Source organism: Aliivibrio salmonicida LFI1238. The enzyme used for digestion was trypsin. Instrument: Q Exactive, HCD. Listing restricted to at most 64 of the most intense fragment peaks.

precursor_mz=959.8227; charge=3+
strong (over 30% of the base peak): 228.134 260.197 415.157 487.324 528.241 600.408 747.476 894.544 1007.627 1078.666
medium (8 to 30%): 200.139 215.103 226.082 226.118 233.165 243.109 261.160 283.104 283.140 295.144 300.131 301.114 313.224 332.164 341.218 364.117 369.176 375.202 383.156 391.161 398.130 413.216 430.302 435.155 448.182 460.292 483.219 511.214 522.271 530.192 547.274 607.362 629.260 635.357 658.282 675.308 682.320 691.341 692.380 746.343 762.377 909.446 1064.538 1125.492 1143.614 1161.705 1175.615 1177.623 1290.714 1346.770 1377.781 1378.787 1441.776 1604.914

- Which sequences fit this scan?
  - DGQNLFAGDKYGGLSEM[+15.9949]AIFFIGGIIK - near certain, 99%

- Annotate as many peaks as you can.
  894.544 (y8), 487.324 (y5), 528.241 (b5), 747.476 (y7), 1007.627 (y9), 228.134 (int NL), 1078.666 (y10), 415.157 (b4), 260.197 (y2), 600.408 (y6), 301.114 (b3), 511.214 (b5-NH3), 398.130 (b4-NH3), 283.104 (b3-H2O), 375.202 (int NLF), 430.302 (y4), 200.139 (int NL-CO), 341.218 (int IGGI), 1161.705 (y11-CH4SO), 233.165 (int LF-CO), 658.282 (b6-NH3), 413.216 (int GQNL), 300.131 (int GQN), 391.161 (int FAGD), 243.109 (int QN), 1378.787 (y13-CH4SO iso1), 1441.776 (y13), 364.117 (int SEM[+15.9949]), 261.160 (int LF), 295.144 (int FF), 1377.781 (y13-CH4SO), 435.155 (int SEM[+15.9949]A), 332.164 (int M[+15.9949]AI), 1604.914 (y16-CH4SO), 675.308 (b6), 1143.614 (y22-CH4SO(2+)), 1175.615 (y22(2+)), 746.343 (b7)